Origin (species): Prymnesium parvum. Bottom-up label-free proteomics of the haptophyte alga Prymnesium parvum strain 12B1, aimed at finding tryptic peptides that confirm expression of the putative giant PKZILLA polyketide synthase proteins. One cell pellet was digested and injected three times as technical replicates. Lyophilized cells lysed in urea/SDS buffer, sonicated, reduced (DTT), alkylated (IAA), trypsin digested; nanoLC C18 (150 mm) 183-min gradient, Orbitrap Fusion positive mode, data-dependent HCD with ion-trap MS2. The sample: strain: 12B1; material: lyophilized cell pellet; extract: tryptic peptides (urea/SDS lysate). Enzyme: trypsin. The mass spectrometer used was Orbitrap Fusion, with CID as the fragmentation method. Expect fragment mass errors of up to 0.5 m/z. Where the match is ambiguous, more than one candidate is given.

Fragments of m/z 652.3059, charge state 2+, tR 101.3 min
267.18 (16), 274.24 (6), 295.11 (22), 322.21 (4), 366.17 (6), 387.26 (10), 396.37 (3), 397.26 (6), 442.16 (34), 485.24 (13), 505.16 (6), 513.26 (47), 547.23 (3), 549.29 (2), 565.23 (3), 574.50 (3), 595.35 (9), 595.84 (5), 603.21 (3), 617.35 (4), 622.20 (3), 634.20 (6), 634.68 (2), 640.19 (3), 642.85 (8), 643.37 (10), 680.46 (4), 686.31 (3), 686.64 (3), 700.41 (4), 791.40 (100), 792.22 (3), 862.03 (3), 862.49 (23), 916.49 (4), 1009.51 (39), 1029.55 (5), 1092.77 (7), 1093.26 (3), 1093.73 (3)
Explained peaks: 322.21: y2 +FR, 565.23: y5 +GDA, 791.40: y7 +PE, 396.37: y7^2, 862.49: y8 +A, 1009.51: y9 +F, 505.16: y9^2, 295.11: b2 +FF, 442.16: b3 +F, 513.26: b4 +A, 547.23: y5-H2O, 387.26: y7-H2O^2, 267.18: a2, 485.24: a4, 643.37: precursor-H2O^2, 792.22: y7 iso1
Hits: {"FFFAPEGDAFR": "almost certain, 99%"}
Modified residues: none
Error: -4.7 ppm
Intensity explained: 76%
Bond coverage: 5 of 10
Protein: Protein kinase domain-containing protein (AB1Y20_014837, A0AB34JYM4)
Organism: Prymnesium parvum
Observed mass: 1302.597 Da
Order taken from the database: P5-E6, G7-A9, F10-R11